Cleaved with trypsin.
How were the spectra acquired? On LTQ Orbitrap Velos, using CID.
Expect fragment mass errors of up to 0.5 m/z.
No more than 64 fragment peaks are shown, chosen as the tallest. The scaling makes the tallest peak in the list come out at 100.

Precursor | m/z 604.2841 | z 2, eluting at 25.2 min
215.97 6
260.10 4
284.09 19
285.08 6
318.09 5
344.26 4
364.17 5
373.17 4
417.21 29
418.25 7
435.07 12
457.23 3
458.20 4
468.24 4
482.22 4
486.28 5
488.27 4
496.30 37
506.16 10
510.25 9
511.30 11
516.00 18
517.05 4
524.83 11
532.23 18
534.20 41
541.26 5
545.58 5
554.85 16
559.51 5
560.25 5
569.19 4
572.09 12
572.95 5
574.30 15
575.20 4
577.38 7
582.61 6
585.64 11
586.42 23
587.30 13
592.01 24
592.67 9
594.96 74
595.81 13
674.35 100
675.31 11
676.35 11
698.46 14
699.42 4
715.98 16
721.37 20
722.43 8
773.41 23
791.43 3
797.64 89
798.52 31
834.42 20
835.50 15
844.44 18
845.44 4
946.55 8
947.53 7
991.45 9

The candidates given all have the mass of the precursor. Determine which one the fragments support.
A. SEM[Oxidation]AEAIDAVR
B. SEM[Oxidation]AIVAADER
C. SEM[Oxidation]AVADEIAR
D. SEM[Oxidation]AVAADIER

Option: D; peptide: SEM[Oxidation]AVAADIER.

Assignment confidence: firm, 99%
Explained peaks: 417.21 [y3 +IER], 532.23 [y4 +D], 674.35 [y6 +AA], 773.41 [y7 +V], 844.44 [y8 +A], 991.45 [y9 +M[Oxidation]], 496.30 [y9(2+)], 364.17 [b3 +SEM[Oxidation]], 435.07 [b4 +A], 534.20 [b5 +V], 676.35 [b7 +AA], 791.43 [b8 +D], 506.16 [a5], 594.96 [prec-18(2+)], 418.25 [y3 M+1], 675.31 [y6 M+1], 845.44 [y8 M+1]